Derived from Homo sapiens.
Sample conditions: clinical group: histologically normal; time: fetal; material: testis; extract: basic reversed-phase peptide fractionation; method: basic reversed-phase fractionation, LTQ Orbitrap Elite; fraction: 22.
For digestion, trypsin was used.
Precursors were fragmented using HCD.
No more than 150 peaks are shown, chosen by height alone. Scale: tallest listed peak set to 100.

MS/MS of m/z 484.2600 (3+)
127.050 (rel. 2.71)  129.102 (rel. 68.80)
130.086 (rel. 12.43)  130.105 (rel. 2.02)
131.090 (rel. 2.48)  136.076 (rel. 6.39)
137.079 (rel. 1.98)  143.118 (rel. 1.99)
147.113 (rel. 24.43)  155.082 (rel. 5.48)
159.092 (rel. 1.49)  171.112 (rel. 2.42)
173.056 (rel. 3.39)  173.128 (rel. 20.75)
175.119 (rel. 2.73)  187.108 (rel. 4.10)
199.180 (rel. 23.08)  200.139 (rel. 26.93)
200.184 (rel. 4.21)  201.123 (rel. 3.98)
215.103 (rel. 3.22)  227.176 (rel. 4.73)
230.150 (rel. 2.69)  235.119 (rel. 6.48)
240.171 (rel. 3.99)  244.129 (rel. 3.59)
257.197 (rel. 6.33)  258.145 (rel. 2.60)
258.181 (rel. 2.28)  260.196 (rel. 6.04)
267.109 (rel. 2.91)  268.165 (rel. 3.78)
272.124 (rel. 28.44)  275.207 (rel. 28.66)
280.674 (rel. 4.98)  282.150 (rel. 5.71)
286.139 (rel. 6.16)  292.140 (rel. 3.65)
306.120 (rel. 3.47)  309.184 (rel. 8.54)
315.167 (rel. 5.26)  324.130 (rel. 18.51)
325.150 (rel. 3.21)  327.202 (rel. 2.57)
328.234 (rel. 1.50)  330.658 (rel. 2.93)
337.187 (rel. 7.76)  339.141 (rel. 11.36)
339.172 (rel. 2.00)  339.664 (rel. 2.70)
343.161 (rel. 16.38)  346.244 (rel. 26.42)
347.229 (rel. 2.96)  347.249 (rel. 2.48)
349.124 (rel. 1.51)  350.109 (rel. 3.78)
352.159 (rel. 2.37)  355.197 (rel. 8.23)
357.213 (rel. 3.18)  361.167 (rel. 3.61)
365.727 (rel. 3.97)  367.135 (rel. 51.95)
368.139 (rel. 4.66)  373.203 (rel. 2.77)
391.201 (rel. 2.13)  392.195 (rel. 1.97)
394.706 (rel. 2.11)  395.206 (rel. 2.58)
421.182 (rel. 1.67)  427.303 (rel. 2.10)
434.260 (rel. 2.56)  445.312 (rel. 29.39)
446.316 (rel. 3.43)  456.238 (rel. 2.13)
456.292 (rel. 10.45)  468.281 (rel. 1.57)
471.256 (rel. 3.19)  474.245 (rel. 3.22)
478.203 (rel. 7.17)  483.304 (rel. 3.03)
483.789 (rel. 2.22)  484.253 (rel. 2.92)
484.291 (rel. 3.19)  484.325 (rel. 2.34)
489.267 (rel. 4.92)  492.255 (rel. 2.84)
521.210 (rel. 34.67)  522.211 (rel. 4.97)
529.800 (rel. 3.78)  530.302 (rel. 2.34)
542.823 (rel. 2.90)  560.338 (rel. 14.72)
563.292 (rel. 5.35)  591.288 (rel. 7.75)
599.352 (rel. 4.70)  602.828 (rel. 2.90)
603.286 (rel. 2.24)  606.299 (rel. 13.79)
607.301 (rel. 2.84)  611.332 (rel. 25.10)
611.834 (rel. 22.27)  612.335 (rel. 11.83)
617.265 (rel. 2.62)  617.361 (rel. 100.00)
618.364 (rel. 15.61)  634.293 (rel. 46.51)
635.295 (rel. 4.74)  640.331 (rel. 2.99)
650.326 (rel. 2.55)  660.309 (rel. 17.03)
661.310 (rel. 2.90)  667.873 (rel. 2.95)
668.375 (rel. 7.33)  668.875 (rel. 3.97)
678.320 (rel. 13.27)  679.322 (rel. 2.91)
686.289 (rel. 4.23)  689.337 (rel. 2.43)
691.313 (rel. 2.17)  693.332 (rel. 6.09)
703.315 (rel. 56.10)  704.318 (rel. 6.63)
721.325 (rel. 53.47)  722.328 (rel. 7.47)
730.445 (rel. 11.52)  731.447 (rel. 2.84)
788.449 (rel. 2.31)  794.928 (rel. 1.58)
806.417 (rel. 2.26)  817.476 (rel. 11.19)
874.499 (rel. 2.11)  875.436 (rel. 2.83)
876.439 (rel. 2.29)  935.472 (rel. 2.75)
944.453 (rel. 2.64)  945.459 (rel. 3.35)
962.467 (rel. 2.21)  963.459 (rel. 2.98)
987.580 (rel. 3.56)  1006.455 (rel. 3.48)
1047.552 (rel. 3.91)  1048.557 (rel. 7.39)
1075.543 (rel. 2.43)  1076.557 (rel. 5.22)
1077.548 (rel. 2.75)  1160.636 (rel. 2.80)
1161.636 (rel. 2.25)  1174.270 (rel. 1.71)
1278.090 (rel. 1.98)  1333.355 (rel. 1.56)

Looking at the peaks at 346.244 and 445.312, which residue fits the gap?
A difference of 99.068 is observed; it matches valine (V), residue mass 99.068.

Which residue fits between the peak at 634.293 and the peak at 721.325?
Gap 87.032: serine (S), residue mass 87.032.

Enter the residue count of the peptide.
Peptide length = 14 residues.

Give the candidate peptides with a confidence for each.
(+43.01)-GEHPGLSIGDVAKK (99%)

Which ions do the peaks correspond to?
617.361 [y6] | 129.102 [y1-H2O] | 703.315 [b7-H2O] | 721.325 [b7] | 367.135 [b3] | 634.293 [b6] | 521.210 [b5] | 445.312 [y4] | 275.207 [y2] | 272.124 [internal-GDV] | 200.139 [internal-AK] | 346.244 [y3] | 147.113 [y1] | 173.128 [internal-LS-CO] | 343.161 [internal-GDVA] | 618.364 [y6 iso1] | 560.338 [y5] | 606.299 [a6] | 130.086 [y1-NH3] | 730.445 [y7] | 339.141 [a3] | 817.476 [y8] | 309.184 [y6²⁺] | 355.197 [internal-PGLS] | 722.328 [b7 iso1] | 704.318 [b7-H2O iso1] | 235.119 [internal-HP] | 257.197 [y2-H2O] | 286.139 [internal-IGD] | 693.332 [a7] | 155.082 [internal-PG] | 280.674 [y5²⁺] | 522.211 [b5 iso1] | 635.295 [b6 iso1] | 599.352 [y6-H2O] | 368.139 [b3 iso1] | 187.108 [internal-DV-CO] | 201.123 [internal-LS] | 365.727 [y7²⁺] | 268.165 [internal-PGL] | 292.140 [internal-HPG] | 361.167 [b7²⁺] | 987.580 [y10] | 1006.455 [b10] | 446.316 [y4 iso1] | 173.056 [internal-GD] | 215.103 [internal-DV] | 357.213 [y7-NH3²⁺] | 267.109 [internal-EH] | 542.823 [y11²⁺] | 607.301 [a6 iso1] | 731.447 [y7 iso1] | 258.145 [internal-GLS] | 347.249 [y3 iso1] | 131.090 [y1-NH3 iso1] | 171.112 [internal-GL] | 352.159 [b7-H2O²⁺] | 258.181 [y2-NH3] | 427.303 [y4-H2O] | 130.105 [y1-H2O iso1] | 143.118 [internal-GL-CO] | 421.182 [internal-EHPG] | 468.281 [internal-PGLSI] | 349.124 [b3-H2O] | 328.234 [y3-H2O]